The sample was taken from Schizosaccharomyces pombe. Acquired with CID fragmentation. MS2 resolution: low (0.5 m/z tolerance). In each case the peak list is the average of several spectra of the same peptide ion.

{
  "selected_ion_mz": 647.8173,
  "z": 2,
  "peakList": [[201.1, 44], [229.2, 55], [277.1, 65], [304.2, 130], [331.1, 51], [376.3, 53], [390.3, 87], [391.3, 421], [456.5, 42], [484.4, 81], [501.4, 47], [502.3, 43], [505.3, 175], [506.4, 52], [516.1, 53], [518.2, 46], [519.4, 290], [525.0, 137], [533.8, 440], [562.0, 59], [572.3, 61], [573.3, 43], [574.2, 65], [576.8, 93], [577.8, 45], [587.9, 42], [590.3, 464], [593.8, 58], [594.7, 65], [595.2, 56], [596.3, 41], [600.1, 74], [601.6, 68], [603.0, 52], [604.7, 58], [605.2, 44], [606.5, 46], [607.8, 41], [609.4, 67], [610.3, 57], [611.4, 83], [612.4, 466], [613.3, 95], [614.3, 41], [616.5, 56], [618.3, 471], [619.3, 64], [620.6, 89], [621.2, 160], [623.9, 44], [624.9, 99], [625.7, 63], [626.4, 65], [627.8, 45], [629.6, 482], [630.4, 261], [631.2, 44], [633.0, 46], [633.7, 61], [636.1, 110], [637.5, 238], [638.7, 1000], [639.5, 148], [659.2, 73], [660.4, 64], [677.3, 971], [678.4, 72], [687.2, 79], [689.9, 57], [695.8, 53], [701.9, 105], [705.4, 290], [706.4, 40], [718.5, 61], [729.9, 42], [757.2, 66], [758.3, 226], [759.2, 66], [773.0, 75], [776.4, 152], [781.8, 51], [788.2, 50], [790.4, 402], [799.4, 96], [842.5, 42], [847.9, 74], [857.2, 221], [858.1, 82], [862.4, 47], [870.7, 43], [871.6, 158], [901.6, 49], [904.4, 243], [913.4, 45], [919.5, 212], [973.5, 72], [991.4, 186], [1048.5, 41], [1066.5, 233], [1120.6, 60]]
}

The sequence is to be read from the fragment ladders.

The precursor is at m/z 647.8173, its charge is 2+, and its neutral mass is 1293.620 Da.

y series, C-terminal end first, starting from the mass of water plus a proton (19.018):
y2 304.2: +285.2 = a gap that could be E + R, or V + W
y3 391.3: +87.1 = S
y4 519.4: +128.1 = K/Q
y5 590.3: +70.9 = A
y6 677.3: +87.0 = S
y7 790.4: +113.1 = L/I
y8 919.5: +129.1 = E
y9 1066.5: +147.0 = F
Beyond the last y ion, up to the whole peptide (MH+): 228.1 = a gap that could be D + L/I, or E + V, or M + P, or N + N

b series, N-terminal residue first, counted from a proton (1.007):
b2 229.2: +228.2 = a gap that could be D + L/I, or E + V, or M + P, or N + N
b3 376.3: +147.1 = F
b4 505.3: +129.0 = E
b5 618.3: +113.0 = L/I
b6 705.4: +87.1 = S
b7 776.4: +71.0 = A
b8 904.4: +128.0 = K/Q
b9 991.4: +87.0 = S
b10 1120.6: +129.2 = E
From: last b ion; to: whole peptide (MH+ - H2O); difference: 156.0 = R

What the steps support is [228.2 Da]FELSA(K/Q)SER; they leave the rest open. L stands for leucine or isoleucine, which have the same mass.

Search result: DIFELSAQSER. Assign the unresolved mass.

The gap of 228.2 is DI, calculated 228.111.
The whole peptide comes to 1293.620 Da, against 1293.620 measured.

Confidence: 0.99
Ion assignments:
- y2, 304.2
- y3, 391.3
- y4, 519.4
- y5, 590.3
- y6, 677.3
- y7, 790.4
- y8, 919.5
- y9, 1066.5
- y9^2, 533.8
- b2, 229.2
- b3, 376.3
- b4, 505.3
- b5, 618.3
- b6, 705.4
- b7, 776.4
- b8, 904.4
- b9, 991.4
- b10, 1120.6
- y5-H2O, 572.3
- y9-H2O, 1048.5
- b7-H2O, 758.3
- b9-H2O, 973.5
- a2, 201.1
- prec-H2O^2, 638.7
- b4+i, 506.4
- b5+i, 619.3
- y6+i, 678.4
- b6+i, 706.4
- b7-H2O+i, 759.2